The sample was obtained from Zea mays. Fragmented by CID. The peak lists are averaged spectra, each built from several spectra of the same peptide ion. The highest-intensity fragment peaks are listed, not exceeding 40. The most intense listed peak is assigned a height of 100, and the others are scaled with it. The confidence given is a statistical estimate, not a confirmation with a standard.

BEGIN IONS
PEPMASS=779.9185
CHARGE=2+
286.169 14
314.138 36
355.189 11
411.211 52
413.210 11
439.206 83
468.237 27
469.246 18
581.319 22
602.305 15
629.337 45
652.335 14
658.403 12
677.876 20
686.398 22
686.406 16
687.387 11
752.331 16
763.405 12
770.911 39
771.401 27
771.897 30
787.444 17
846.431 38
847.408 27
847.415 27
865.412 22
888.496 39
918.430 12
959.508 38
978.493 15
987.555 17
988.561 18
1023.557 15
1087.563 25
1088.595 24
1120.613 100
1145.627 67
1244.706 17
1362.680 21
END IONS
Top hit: MGLHPSEIIIGYTK [firm, 99%]
Chemical formula: C71H115N17O20S
Monoisotopic mass: 1557.8225 Da
Intensity explained: 49%
Cleavages seen: 7 of 13
Peak annotations: a4 (411.211) | b4 (439.206) | y4 (468.237) | y4 iso1 (469.246) | y5 (581.319) | y11 2+ (629.337) | b7 (752.331) | precursor-H2O 2+ (770.911) | precursor-NH3 2+ (771.401) | precursor-NH3 2+ iso1 (771.897) | b8-H2O (847.408) | b8 (865.412) | b9 (978.493) | y9 (1023.557) | y10 (1120.613)